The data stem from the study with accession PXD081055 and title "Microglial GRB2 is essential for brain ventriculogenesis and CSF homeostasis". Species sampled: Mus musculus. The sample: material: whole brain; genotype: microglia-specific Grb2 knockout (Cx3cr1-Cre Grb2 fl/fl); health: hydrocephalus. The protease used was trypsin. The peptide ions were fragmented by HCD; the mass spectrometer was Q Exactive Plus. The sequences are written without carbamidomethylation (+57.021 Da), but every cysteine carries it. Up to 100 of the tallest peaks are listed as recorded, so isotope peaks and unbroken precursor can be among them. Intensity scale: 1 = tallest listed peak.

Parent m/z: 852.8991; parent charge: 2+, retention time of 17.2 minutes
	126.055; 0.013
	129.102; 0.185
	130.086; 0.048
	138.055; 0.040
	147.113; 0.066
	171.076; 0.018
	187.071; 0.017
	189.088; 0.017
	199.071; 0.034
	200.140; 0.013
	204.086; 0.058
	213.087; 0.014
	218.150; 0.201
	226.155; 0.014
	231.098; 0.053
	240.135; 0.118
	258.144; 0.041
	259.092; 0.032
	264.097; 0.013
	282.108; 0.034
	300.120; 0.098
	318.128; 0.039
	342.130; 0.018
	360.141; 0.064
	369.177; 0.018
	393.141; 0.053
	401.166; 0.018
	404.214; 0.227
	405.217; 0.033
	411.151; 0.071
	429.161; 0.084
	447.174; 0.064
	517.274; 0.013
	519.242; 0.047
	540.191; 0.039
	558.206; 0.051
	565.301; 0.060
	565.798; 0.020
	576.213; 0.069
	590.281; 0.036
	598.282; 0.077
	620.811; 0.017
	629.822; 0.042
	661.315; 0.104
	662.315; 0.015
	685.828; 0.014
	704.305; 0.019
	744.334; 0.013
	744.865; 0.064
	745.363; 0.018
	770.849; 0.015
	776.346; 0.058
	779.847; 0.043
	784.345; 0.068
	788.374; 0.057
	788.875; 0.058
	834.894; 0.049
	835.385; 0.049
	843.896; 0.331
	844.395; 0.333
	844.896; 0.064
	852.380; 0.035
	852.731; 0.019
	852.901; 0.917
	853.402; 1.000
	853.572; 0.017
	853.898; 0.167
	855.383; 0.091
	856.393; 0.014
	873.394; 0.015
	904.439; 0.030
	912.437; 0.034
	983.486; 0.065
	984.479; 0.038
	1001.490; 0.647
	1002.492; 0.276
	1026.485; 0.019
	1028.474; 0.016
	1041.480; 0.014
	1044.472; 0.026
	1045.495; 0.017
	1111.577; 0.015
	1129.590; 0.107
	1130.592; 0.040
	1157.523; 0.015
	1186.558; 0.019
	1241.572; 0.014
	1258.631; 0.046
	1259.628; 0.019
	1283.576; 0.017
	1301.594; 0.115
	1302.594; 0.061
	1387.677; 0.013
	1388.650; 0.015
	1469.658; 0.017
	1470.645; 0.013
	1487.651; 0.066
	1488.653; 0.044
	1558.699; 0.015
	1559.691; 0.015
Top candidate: ESTEEKPKDAADGEAK
How sure: 0.99
PTMs: none
Formula: C69H113N19O31
Error: -0.8 ppm
Explained intensity: 89%
Cleavages seen: 14 of 15
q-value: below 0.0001
Source protein: Brain acid soluble protein 1 (Basp1, Q91XV3)
Taxon: Mus musculus
Order taken from the database: G13-E14
Peak assignments: y1 147.113 | y2 218.150 | y4 404.214 | y5 519.242 | y6 590.281 | y7 661.315 | y8 776.346 | y9 904.439 | y10 1001.490 | y11 1129.590 | y11^2+ 565.301 | y12 1258.631 | y12^2+ 629.822 | y13 1387.677 | y14^2+ 744.865 | y15^2+ 788.374 | b3 318.128 | b4 447.174 | b5 576.213 | b6 704.305 | b9 1044.472 | b11 1186.558 | b12 1301.594 | b14 1487.651 | b14^2+ 744.334 | b15 1558.699 | b15^2+ 779.847 | y1-18 129.102 | y1-17 130.086 | y2-18 200.140 | y10-18 983.486 | y11-18 1111.577 | y12-18^2+ 620.811 | y13-17^2+ 685.828 | b2-18 199.071 | b3-18 300.120 | b4-18 429.161 | b5-18 558.206 | b7-17 784.345 | b8-17 912.437 | b9-18 1026.485 | b12-18 1283.576 | b14-18 1469.658 | b15-18^2+ 770.849 | a2 189.088 | p-18^2+ 843.896 | p^2+ 852.901 | int DA 187.071 | int TE-18 213.087 | int KP 226.155 | int TE 231.098 | int EK-18 240.135 | int EK 258.144 | int EE 259.092 | int TEE-18 342.130 | int TEE 360.141 | int PKDAAD 598.282 | y4 isotope 405.217 | y11^2+ isotope 565.798 | y7 isotope 662.315 | y14^2+ isotope 745.363 | y15^2+ isotope 788.875 | p-18^2+ isotope 844.395 | p-18^2+ 2nd isotope 844.896 | p^2+ isotope 853.402 | p^2+ 2nd isotope 853.898 | y10 isotope 1002.492 | y11 isotope 1130.592 | y12 isotope 1259.628 | b12 isotope 1302.594 | b14 isotope 1488.653 | b15 isotope 1559.691